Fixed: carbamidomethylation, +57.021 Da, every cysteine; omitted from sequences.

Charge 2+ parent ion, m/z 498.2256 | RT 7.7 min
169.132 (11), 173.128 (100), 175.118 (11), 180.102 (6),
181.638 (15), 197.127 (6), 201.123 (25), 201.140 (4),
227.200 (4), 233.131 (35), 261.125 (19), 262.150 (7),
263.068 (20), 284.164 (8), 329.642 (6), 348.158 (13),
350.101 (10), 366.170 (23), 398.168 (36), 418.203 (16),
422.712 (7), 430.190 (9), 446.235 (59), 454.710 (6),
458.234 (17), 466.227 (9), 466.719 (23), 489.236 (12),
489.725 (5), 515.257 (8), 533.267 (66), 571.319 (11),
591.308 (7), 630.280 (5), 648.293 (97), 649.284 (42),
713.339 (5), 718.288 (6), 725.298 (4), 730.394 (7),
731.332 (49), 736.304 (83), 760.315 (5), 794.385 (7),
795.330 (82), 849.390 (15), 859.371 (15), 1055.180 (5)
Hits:
1. SLM[Oxidation]DSPSSR, 0.99
Elemental formula: C38H66N12O17S
Monoisotopic mass: 994.4390 Da
Precursor error: -2.3 ppm
Share of listed intensity explained: 66%
Protein: Vacuolar protein 8 (VAC8, P39968)
Position in protein: 258-266
Neutral mass: 994.437 Da
Residues the ladder does not order: P6-S7
Assignments: y1 = 175.118; y2 = 262.150; y4 = 446.235; y5 = 533.267; y6 = 648.293; y7 = 795.330; y7++ = 398.168; y8++ = 454.710; b2 = 201.123; b3 = 348.158; y5-H2O = 515.257; y6-H2O = 630.280; y7-CH4SO = 731.332; y7-CH4SO++ = 366.170; y8-CH4SO++ = 422.712; a2 = 173.128; precursor-CH4SO++ = 466.227; LM[Oxidation]-CO internal = 233.131; LM[Oxidation] internal = 261.125; M[Oxidation]D internal = 263.068; M[Oxidation]DS internal = 350.101

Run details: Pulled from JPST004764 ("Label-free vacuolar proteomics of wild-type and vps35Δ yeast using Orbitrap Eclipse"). The origin of the sample is Saccharomyces cerevisiae. The study asks which proteins, especially retromer cargoes, accumulate in the vacuole when the retromer subunit Vps35 is missing. Vacuoles were isolated from wild-type and vps35 deletion budding yeast grown to stationary phase and compared by label-free proteomics. Conditions of this sample: strain: BY4741; material: isolated vacuoles; genotype: wild type; time: stationary phase. The protein sample was treated with trypsin for digestion. Acquired on Orbitrap Eclipse with HCD.